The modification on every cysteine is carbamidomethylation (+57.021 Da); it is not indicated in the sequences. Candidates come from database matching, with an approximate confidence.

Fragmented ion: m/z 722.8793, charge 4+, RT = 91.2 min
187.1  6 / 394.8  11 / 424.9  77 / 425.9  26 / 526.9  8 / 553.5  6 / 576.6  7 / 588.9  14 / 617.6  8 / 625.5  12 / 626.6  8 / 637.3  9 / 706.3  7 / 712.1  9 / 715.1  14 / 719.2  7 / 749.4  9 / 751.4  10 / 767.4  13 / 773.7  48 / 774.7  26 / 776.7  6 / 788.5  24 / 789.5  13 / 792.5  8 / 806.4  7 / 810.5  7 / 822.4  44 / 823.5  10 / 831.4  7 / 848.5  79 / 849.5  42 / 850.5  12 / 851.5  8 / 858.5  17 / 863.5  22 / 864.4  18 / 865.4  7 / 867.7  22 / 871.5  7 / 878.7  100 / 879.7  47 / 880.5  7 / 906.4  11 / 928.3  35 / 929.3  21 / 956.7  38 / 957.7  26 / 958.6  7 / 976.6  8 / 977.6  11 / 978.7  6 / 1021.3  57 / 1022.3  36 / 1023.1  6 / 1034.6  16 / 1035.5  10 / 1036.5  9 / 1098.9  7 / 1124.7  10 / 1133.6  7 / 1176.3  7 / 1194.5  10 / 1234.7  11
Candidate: KPDGTTTLGLLHPVDPIVGEPGYCPVR (probable, 90%)
Mass error: -0.7 ppm
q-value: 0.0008
Protein: Bromodomain-containing protein 7 (BRD7, Q9NPI1)
Location: 344-370
Protein's organism: Homo sapiens
Neutral mass: 2887.488 Da
Residues the ladder does not order: K1-G9, L10-H12, P13-D15, G22-R27
Fragment matches: 878.7 [b17(2+)]; 848.5 [y7]; 424.9 [y7(2+)]; 1021.3 [b20(2+)]; 773.7 [b15(2+)]; 822.4 [b16(2+)]; 849.5 [y7 13C]; 956.7 [b19(2+)]; 928.3 [b18(2+)]; 1034.6 [y9]; 1234.7 [b12]; 977.6 [y8]; 751.4 [y6]; 1035.5 [y9 13C]; 871.5 [b9]; 1133.6 [y10]; 978.7 [y8 13C]

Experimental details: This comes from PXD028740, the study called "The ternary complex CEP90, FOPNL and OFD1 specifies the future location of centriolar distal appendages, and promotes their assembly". Source organism: Homo sapiens. Sample conditions: strain: HEK293 Flp-In T-REx; material: centrosome-nucleus complexes; extract: streptavidin pull-down (BioID). Proteins were proteolysed with trypsin. How were the spectra acquired? On Orbitrap Fusion, using CID. Fragments were measured at unit resolution, so match them within 0.5 m/z.